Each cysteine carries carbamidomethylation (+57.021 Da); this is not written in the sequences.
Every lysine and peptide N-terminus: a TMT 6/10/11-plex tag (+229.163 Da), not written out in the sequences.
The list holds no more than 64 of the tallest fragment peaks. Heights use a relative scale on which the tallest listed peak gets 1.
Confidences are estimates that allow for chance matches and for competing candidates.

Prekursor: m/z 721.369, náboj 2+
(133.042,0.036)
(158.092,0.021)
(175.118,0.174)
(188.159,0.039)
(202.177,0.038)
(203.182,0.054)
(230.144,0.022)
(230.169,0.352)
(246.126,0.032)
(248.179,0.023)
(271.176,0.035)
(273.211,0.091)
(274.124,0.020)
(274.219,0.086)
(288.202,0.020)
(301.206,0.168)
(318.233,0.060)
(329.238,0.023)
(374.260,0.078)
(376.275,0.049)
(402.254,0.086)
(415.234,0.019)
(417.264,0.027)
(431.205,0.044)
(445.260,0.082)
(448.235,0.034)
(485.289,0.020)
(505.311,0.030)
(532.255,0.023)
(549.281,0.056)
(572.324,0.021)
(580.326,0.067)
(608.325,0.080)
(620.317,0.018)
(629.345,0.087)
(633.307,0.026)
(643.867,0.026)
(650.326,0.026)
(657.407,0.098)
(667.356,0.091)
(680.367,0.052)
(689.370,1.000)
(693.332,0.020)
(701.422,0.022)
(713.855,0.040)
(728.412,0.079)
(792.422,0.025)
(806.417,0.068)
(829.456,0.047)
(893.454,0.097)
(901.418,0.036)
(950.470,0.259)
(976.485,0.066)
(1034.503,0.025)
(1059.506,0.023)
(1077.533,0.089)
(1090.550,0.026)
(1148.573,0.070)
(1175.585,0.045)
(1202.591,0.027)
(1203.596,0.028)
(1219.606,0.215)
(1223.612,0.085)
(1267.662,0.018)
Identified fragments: 133.042 [Imm-C(cam)]; 158.092 [y1-17]; 175.118 [y1]; 230.169 [intact tag]; 271.176 [y2-17]; 273.211 [a1]; 288.202 [y2]; 301.206 [b1]; 374.260 [a2]; 402.254 [b2]; 431.205 [y3-17]; 448.235 [y3]; 485.289 [b3-64]; 532.255 [y4-17]; 549.281 [b3]; 572.324 [b4-64]; 629.345 [b5-64]; 633.307 [y5-17]; 650.326 [y5]; 689.370 [p-64(2+)]; 693.332 [b5]; 728.412 [b6-64]; 806.417 [y7]; 829.456 [b7-64]; 893.454 [b7]; 976.485 [b8-18]; 1077.533 [y10-64]
Matches:
- ATM[Oxidation]SGVTTCLR (confidence 0.99)
Elemental formula: C55[13C]4H105N16[15N]O20S2
Theoretical neutral mass: 1440.7268 Da
Bonds covered: 10 of 10
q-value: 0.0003

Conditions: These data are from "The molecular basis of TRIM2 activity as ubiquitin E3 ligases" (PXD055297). The study covers Homo sapiens and Mus musculus. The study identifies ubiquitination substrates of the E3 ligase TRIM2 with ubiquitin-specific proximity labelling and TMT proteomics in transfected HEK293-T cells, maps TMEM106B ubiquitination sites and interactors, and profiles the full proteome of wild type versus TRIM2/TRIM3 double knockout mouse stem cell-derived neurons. The protein sample was treated with trypsin for digestion. Fragmentation by HCD.